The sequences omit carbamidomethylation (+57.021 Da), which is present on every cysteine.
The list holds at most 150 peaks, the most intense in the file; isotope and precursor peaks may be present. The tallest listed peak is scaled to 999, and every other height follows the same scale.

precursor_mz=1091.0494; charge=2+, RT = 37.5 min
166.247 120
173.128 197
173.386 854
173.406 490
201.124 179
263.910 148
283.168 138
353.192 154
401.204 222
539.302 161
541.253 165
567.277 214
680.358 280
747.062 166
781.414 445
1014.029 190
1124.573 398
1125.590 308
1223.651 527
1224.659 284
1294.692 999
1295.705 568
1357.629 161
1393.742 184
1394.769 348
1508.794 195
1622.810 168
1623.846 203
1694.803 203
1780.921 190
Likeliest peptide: SLEASANDVAVETITLQYEK, 99%
Elemental formula: C94H153N23O36
Precursor mass error: -0.3 ppm
Matched intensity: 59%
Protein match: T4-like virus tail tube protein gp19 (FEAC_09130, A0A0D8FVS7)
Observed mass: 2180.084 Da
Peptide ends: one end was not made by the enzyme
Residues whose order the peaks leave open: S1-L2, E3-A4, S5-A6, E12-I14, Q17-K20
Assignments:
1294.692  y11
1295.705  y11 isotope
1223.651  y10
781.414  y6
1124.573  y9
1224.659  y10 isotope
680.358  y5
401.204  b4
567.277  y4
173.128  a2
1508.794  y13
1780.921  y16
1393.742  y12
201.124  b2
1622.810  y14
541.253  b6-H2O

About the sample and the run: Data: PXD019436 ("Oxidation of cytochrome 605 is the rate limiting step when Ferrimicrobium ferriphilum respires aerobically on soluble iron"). Source species: Ferrimicrobium acidiphilum DSM 19497. The digest was prepared with trypsin. Fragmentation: HCD; instrument: Orbitrap Fusion.